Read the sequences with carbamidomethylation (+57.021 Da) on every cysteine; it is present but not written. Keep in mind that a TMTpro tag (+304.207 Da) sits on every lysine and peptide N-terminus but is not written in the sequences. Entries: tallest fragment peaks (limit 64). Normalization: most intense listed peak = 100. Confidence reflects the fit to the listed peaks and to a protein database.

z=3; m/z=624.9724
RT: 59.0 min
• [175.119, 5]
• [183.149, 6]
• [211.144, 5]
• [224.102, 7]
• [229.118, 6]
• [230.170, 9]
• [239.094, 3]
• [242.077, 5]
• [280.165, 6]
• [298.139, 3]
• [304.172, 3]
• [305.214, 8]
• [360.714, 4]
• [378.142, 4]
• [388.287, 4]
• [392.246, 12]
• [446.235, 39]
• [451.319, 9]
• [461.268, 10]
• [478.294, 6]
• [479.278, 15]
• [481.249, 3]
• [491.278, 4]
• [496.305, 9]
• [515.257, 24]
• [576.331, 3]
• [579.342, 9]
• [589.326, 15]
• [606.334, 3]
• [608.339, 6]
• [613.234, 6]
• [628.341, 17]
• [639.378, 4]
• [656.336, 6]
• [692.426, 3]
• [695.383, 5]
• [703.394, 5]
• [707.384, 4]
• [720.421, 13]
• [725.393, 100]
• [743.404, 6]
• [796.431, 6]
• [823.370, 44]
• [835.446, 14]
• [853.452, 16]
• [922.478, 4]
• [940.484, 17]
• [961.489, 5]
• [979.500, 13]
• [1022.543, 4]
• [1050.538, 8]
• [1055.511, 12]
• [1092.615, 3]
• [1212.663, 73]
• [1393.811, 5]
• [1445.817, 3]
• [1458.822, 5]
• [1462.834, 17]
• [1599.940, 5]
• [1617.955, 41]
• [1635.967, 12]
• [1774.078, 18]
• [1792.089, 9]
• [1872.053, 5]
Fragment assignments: 175.119 is y1 | 183.149 is int. PL-CO | 211.144 is int. PL | 229.118 is int. LD | 305.214 is cleaved tag | 378.142 is int. PLS[Phospho] | 392.246 is b1 | 446.235 is y4 | 461.268 is b2-H2O | 479.278 is b2 | 515.257 is y5-H3PO4 | 579.342 is a3 | 589.326 is b3-H2O | 613.234 is y5 | 628.341 is y6-H3PO4 | 692.426 is a4 | 703.394 is b4-NH3 | 720.421 is b4 | 725.393 is y7-H3PO4 | 796.431 is y8-H3PO4 | 823.370 is y7 | 835.446 is b5 | 853.452 is y9-H3PO4 | 922.478 is b6 | 940.484 is y10-H3PO4 | 961.489 is b7-H2O | 979.500 is b7 | 1022.543 is a8 | 1050.538 is b8 | 1055.511 is y11-H3PO4
Sequence: SSQLDSGAPLS[Phospho]PSSR
Confidence: confident
Calculated monoisotopic mass: 1871.8951 Da
Error: +0.2 ppm
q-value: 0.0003
From protein: ubiquitinyl hydrolase 1 (Usp31, E9Q6Y8)
Taxon: Mus musculus
Precursor neutral mass: 1871.895 Da
Residues the ladder does not order: Q3-L4, P9-L10, P12-S14

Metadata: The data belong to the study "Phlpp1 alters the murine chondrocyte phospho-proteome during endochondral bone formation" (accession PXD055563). The sample was sourced from Mus musculus. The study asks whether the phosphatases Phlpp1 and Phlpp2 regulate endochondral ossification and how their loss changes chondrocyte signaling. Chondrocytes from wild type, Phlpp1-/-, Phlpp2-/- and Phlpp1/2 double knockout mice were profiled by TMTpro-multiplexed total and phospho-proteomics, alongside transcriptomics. The sample: material: chondrocytes; extract: phosphopeptide enriched (Fe-NTA); fraction: 12. The enzyme used for digestion was trypsin. The experiment used Orbitrap Fusion Lumos as its mass spectrometer.